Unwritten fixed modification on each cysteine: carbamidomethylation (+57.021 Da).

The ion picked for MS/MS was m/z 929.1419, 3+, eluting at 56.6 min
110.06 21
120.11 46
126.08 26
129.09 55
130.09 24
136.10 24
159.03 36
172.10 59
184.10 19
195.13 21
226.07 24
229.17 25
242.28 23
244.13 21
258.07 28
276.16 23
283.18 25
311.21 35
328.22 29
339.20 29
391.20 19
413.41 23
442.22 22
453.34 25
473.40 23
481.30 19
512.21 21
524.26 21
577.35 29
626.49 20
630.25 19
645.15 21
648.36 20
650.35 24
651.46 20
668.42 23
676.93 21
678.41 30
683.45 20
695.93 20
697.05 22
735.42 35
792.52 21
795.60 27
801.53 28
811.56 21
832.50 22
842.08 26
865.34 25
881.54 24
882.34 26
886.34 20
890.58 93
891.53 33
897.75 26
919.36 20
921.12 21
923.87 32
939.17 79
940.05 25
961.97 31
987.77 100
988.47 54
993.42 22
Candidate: GNVGIGGSAVPPPPIKHNMNIGTWDEK [90%]
PTMs: none
Elemental formula: C123H193N35O37S
Calculated monoisotopic mass: 2784.4017 Da
Explained intensity: 38%
Cleavages seen: 11 of 26
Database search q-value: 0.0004
Source protein: YTH domain-containing family protein 3 (Ythdf3, Q8BYK6)
Species: Mus musculus
Residues the ladder does not order: G1-N2, V3-G4, I5-V10, P14-I21, E26-K27
Peak annotations:
imm(H)	110.06
y1-H2O	129.09
imm(W)	159.03
b2	172.10
y2	276.16
b4-NH3	311.21
b4	328.22
y3	391.20
b6-NH3	481.30
y4	577.35
y5	678.41
y6	735.42
y14++	842.08
a11 or y15-H2O++	881.54
y15++	890.58
y16++	939.17
y17++	987.77

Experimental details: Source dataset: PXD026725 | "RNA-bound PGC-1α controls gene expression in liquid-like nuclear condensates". Source organism: Mus musculus. The digestion used trypsin. Fragment m/z values are accurate only to about 0.5.